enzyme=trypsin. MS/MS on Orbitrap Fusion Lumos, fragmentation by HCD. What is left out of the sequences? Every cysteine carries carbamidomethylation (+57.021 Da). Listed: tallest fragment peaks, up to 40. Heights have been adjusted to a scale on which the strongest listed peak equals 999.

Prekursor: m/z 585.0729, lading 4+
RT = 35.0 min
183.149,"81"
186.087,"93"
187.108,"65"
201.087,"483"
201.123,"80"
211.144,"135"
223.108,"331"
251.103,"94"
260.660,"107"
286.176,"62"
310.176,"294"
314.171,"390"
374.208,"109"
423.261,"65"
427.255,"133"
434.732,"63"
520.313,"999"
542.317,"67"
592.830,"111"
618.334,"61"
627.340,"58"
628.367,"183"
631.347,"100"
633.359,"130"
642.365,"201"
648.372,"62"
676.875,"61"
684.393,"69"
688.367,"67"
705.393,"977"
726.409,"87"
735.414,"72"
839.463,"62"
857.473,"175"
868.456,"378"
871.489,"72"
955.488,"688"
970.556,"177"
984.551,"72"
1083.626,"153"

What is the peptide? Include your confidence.
AEILKEGKDVTVVSYGQPLYK
Reliability: 0.99

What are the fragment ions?
183.149 internal PL-CO, 186.087 internal GQ, 187.108 internal VS, 201.087 b2, 201.123 internal VT, 211.144 internal PL, 223.108 internal SY-CO, 251.103 internal SY, 260.660 y4++, 286.176 a3, 310.176 y2, 314.171 b3, 374.208 internal PLY, 423.261 y3, 427.255 b4, 434.732 y7++, 520.313 y4, 592.830 b11++, 631.347 y5-NH3, 633.359 b12-H2O++, 642.365 b12++, 648.372 y5, 684.393 b6, 688.367 y6-NH3, 705.393 y6, 726.409 b14-H2O++, 735.414 b14++, 868.456 y7, 955.488 y8

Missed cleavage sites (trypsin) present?
2 altogether: after K5 and K8.